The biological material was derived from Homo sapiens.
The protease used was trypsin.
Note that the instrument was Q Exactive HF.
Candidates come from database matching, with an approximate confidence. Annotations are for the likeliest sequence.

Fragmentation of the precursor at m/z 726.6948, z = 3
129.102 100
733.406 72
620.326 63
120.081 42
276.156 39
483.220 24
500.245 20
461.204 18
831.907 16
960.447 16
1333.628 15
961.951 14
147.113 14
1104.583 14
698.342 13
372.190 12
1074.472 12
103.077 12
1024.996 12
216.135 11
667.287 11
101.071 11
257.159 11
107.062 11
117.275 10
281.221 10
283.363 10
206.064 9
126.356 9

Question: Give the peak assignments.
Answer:
147.11  y1 +K
276.16  y2 +E
620.33  y5 +SKE
733.41  y6 +L
1104.58  y10
257.16  b2 +KQ
372.19  b3 +D
500.25  b4 +Q
698.34  b6 +PT
960.45  b8 +FD
1074.47  b9 +N
129.10  y1-H2O
120.08  b2-H2O++
483.22  b4-NH3
216.14  internal SK
461.20  internal PTFD
101.07  Imm-Q

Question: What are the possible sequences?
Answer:
#1 KQDQPTFDNSGNILSKEEK 0.99

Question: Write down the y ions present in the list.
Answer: y1, y2, y5, y6 and y10.

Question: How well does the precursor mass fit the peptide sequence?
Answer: The calculated m/z comes out at 726.6940, for an error of +1.2 ppm.

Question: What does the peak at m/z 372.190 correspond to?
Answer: m/z 372.190 is identified as b3, representing the first 3 residues (KQD), charge 1+.

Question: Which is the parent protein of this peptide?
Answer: Nesprin-2 (SYNE2, Q8WXH0), residues 677 to 695.